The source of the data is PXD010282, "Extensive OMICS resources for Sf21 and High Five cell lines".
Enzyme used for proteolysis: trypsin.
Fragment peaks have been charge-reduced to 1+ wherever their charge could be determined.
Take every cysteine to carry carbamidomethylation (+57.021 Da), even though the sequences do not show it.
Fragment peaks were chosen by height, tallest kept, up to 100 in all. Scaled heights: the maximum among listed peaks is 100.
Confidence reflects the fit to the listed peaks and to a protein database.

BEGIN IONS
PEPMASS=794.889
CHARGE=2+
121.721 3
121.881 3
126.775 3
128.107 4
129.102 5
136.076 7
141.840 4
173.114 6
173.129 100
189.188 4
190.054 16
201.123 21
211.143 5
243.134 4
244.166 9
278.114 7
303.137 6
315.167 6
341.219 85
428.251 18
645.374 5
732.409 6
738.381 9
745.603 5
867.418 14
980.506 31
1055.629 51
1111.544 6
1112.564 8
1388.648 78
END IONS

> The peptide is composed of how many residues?
The peptide has 14 residues.

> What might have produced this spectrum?
TVGGYMLEFYSPPK
Confidence: almost certain, 99%

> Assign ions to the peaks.
y1-H2O (129.102); imm(Y) (136.076); a2 (173.129); b2 (201.123); LE internal (243.134); y2 (244.166); GGY internal (278.114); b4 (315.167); y3 (341.219); y4 (428.251); y6 (738.381); y7 (867.418); y8 (980.506); y9 (1111.544); y12 (1388.648)

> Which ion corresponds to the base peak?
m/z 173.129: a2, the first 2 residues (TV), charge 1+, minus CO.